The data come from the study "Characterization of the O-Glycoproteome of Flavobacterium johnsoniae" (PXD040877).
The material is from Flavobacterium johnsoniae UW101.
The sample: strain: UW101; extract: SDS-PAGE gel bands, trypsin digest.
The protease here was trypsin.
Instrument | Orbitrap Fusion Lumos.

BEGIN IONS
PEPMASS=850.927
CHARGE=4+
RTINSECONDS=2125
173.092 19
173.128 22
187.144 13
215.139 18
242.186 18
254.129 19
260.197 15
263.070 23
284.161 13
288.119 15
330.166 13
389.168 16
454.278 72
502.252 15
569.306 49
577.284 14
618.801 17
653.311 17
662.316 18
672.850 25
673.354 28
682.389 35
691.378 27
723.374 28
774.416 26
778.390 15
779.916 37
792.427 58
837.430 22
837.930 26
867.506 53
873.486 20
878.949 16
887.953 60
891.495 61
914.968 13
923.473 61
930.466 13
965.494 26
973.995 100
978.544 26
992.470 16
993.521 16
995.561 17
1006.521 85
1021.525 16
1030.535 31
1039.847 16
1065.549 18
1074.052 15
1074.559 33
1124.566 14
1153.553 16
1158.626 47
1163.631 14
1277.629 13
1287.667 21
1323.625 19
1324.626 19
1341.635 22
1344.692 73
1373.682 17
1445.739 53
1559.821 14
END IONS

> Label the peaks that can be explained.
260.197 -> y2 +LK, 454.278 -> y4 +GH, 569.306 -> y5 +N[+0.9840], 682.389 -> y6 +L, 867.506 -> y8 +GK, 995.561 -> y9 +Q, 1158.626 -> y10 +Y, 1287.667 -> y11 +E, 1344.692 -> y12 +G, 672.850 -> y12++, 1445.739 -> y13 +T, 723.374 -> y13++, 779.916 -> y14++ +L, 837.430 -> y15++ +D, 887.953 -> y16++ +T, 923.473 -> y17++ +A, 973.995 -> y18++ +T, 1030.535 -> y19++ +L, 1074.052 -> y20++ +S, 242.186 -> b2 +KL, 691.378 -> b7, 792.427 -> b8 +T, 891.495 -> b9 +V, 1006.521 -> b10 +D, 1153.553 -> b11 +M[+15.9949], 577.284 -> b11++, 1341.635 -> b13 +TS, 778.390 -> b15++ +LT, 978.544 -> y9-NH3, 878.949 -> y16-H2O++, 1021.525 -> y19-H2O++, 1065.549 -> y20-NH3++, 774.416 -> b8-H2O, 873.486 -> b9-H2O, 618.801 -> b12-H2O++, 1323.625 -> b13-H2O, 662.316 -> b13-H2O++, 173.092 -> int TA, 187.144 -> int LT-CO, 215.139 -> int LT, 263.070 -> int DM[+15.9949], 288.119 -> int ATD, 330.166 -> int TDL, 389.168 -> int TATD, 673.354 -> y12++ M+1, 837.930 -> y15++ M+1, 1074.559 -> y20++ M+1, 1324.626 -> b13-H2O M+1

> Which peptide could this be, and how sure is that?
KLTGGSFTVDM[+15.9949]TSLTATDLTGEYQGKLN[+0.9840]GHLK, probability 99%

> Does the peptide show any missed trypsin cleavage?
2, on the C-terminal side of K1 and K26.